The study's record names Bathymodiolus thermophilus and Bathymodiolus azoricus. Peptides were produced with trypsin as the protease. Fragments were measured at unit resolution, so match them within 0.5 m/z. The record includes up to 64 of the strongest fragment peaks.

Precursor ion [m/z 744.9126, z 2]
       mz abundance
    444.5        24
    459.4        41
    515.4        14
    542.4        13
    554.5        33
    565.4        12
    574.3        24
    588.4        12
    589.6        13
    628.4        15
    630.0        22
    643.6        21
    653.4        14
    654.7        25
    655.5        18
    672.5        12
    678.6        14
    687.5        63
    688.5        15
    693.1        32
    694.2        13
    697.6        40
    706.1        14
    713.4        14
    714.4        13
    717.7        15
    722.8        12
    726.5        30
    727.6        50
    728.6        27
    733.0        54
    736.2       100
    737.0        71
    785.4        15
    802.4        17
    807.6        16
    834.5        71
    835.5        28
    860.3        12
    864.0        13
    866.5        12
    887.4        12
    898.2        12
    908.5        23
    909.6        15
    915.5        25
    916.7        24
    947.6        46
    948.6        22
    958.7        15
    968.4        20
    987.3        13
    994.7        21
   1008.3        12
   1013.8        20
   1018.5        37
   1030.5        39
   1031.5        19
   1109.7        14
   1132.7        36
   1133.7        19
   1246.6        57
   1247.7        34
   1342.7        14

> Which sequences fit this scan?
NKNNALFLDLQAK, very strong

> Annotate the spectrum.
y4 (459.4); y5 (574.3); y6 (687.5); y7 (834.5); y8 (947.6); y9 (1018.5); y10 (1132.7); y11 (1246.6); b5 (542.4); b7 (802.4); b8 (915.5); b9 (1030.5); b12 (1342.7); b7-NH3 (785.4); precursor-H2O++ (736.2); y6 isotope (688.5); y7 isotope (835.5); y8 isotope (948.6); b9 isotope (1031.5); y10 isotope (1133.7); y11 isotope (1247.7)

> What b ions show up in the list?
b5, b7, b8, b9 and b12.

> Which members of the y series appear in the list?
y4, y5, y6, y7, y8, y9, y10 and y11.